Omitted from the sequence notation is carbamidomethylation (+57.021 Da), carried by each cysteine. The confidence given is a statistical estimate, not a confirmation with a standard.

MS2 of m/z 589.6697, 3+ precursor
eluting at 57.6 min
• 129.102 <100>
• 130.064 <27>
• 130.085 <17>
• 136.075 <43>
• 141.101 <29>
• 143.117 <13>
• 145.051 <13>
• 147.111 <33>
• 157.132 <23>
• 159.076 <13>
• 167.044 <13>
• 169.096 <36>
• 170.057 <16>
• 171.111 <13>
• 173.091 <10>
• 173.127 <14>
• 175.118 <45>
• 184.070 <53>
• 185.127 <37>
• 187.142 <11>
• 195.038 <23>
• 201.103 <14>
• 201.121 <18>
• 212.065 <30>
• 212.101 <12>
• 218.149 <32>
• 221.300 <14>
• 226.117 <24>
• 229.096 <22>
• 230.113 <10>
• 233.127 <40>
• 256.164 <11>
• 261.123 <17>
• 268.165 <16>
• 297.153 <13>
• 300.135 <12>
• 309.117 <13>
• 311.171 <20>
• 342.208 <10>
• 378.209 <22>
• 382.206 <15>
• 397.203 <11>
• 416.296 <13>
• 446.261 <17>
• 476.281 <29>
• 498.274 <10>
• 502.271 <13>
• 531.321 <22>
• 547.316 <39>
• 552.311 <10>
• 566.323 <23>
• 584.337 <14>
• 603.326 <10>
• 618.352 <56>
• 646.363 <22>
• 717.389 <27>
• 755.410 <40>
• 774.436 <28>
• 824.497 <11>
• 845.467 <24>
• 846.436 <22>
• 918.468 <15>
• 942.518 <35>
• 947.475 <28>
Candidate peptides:
1. IAAVGATVAAPAGATVIDAK (confidence 90%)
Calculated monoisotopic mass: 1765.9938 Da | Error: -3.7 ppm | Explained intensity: 34% | Cleavages seen: 9 of 19 | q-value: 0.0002 | Protein match: Dihydroorotase (pyrC, A0A0K2GFT9) | Position in protein: 29-48 | Organism: Nitrospira moscoviensis | Observed mass: 1765.987 Da | Residues whose order the peaks leave open: I1-A2, V4-T7, V8-A10, G13-V16, I17-D18
Peak identities: y_1 = 147.11, y_2 = 218.15, y_4 = 446.26, y_8 = 774.44, y_9 = 845.47, y_10 = 942.52, b_2 = 185.13, b_3 = 256.16, b_7 = 584.34, y_1-H2O = 129.10, y_1-NH3 = 130.09, y_2-NH3 = 201.12, y_11-H2O²⁺ = 498.27, b_7-H2O = 566.32, a_2 = 157.13, int GAT-H2O = 212.10, int PAG = 226.12, int GAT = 230.11, int APAG = 297.15, int AAPA = 311.17
Apparently also in the isolation window: KIGKPAVEPMATALTEADDRLK (4+), giving y_3 = 416.30, y_4 = 531.32, y_6 = 717.39, y_8 = 947.48

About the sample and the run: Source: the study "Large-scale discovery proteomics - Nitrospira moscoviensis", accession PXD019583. The analysed material came from Nitrospira moscoviensis. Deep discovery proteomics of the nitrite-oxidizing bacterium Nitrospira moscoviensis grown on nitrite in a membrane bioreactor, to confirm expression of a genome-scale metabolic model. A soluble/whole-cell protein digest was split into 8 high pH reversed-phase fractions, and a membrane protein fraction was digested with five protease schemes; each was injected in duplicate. Sample conditions: run type: fraction series; strain: M-1; genome: NZ_CP011801.1; material: cells; medium: NOB mineral salts medium with nitrite; setting: membrane bioreactor, steady state; extract: soluble protein fraction, high pH reversed-phase fractionated; fraction: high pH fraction 5. Peptides were generated by digestion with trypsin. These spectra were measured on Q Exactive.